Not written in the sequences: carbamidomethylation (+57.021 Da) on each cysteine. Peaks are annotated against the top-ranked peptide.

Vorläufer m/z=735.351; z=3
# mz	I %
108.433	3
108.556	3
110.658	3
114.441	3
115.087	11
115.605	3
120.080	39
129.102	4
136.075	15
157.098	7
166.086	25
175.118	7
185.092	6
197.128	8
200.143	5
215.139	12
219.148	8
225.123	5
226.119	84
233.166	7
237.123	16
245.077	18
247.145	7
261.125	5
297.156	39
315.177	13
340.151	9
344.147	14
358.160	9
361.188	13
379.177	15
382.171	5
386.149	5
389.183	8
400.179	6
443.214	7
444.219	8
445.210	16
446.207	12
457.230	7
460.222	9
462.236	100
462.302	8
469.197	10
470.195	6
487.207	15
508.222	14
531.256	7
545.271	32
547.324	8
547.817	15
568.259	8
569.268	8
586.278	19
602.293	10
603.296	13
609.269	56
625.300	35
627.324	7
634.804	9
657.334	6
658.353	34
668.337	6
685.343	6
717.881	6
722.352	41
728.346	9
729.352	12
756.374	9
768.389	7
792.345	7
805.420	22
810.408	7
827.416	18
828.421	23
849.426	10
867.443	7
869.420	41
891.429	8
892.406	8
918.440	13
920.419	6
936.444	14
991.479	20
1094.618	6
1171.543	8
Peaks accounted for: 175.118 [y1], 379.177 [y3], 508.222 [y4], 609.269 [y5], 722.352 [y6], 869.420 [y7], 1171.543 [y10], 586.278 [y10++], 634.804 [y11++], 247.145 [b2], 361.188 [b3], 849.426 [b7], 936.444 [b8], 315.177 [y3-CH4SO], 444.219 [y4-CH4SO], 545.271 [y5-CH4SO], 658.353 [y6-CH4SO], 805.420 [y7-CH4SO], 603.296 [b5-H2O], 918.440 [b8-H2O], 219.148 [a2], 729.352 [prec-H2O+++], 120.080 [F immonium]
Leading candidate: VFNLM[+15.9949]DLSPSSQFITEGM[+15.9949]R, almost certain, 99%
Calculated monoisotopic mass: 2203.0289 Da | Bond coverage: 11 of 18 | Protein match: ABC transporter B member 26 (KIW84_023056, A0A9D4YHW5) | Protein's organism: Pisum sativum | Precursor neutral mass: 2203.031 Da | Residues the ladder does not order: V1-F2, L4-L7, S10-Q12, G17-M18

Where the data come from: Organism of origin: Lathyrus oleraceus. Recorded for this sample: material: chloroplast membrane fraction; extract: sucrose gradient membrane fraction, in-gel tryptic digest. The protease here was trypsin. Source instrument: Orbitrap Eclipse.